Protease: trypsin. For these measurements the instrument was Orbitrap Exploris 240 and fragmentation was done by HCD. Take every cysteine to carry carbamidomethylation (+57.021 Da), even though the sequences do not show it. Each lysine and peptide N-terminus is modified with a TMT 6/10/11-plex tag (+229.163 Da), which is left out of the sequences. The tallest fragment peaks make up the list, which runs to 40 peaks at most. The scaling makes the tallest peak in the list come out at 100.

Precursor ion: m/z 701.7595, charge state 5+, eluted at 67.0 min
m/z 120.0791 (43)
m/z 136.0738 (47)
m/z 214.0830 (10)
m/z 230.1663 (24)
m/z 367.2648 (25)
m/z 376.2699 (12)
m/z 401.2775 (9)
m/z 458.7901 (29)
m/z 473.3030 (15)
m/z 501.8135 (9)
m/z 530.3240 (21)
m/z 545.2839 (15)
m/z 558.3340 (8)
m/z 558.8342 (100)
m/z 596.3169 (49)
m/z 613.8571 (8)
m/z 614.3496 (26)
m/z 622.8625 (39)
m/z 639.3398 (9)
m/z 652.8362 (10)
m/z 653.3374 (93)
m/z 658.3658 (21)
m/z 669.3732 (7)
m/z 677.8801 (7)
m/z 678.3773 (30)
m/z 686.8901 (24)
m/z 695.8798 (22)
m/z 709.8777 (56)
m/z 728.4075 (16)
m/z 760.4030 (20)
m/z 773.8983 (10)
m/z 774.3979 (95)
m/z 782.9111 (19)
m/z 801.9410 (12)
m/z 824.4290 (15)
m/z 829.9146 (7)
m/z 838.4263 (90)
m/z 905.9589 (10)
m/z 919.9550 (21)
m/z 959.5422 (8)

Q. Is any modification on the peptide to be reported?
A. Yes, the peptide carries oxidation on M13.

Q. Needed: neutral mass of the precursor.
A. 3503.761 Da, obtained as 5 × (m/z − 1.00728).

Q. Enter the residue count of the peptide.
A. Length: 22 residues.

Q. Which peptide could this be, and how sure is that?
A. TKIDCDNLEQYFM(ox)QQGGGPDKK
Reliability: 99%

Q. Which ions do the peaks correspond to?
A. 120.0791 is imm F | 136.0738 is imm Y | 230.1663 is cleaved tag | 367.2648 is y2++ | 376.2699 is y1 | 401.2775 is b3++ | 458.7901 is b4++ | 473.3030 is y4++ | 501.8135 is y5++ | 530.3240 is y6++ | 558.8342 is y7++ | 596.3169 is b6++ | 613.8571 is y8-H2O++ | 614.3496 is y8-NH3++ | 622.8625 is y8++ | 653.3374 is b7++ | 677.8801 is y9-H2O++ | 678.3773 is y9-NH3++ | 686.8901 is y9++ | 709.8777 is b8++ | 728.4075 is y10-CH4SO++ | 760.4030 is y10++ | 774.3979 is b9++ | 829.9146 is b10-NH3++ | 838.4263 is b10++ | 919.9550 is b11++

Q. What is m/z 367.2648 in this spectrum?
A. The peak at m/z 367.2648 comes from y2++, that is, the last 2 residues (KK), charge 2+.

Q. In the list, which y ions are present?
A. y1, y2, y4, y5, y6, y7, y8, y9 and y10.

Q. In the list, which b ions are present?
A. b3, b4, b6, b7, b8, b9, b10 and b11.

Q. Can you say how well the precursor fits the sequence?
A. We calculate m/z 701.7713, so the error is -16.8 ppm.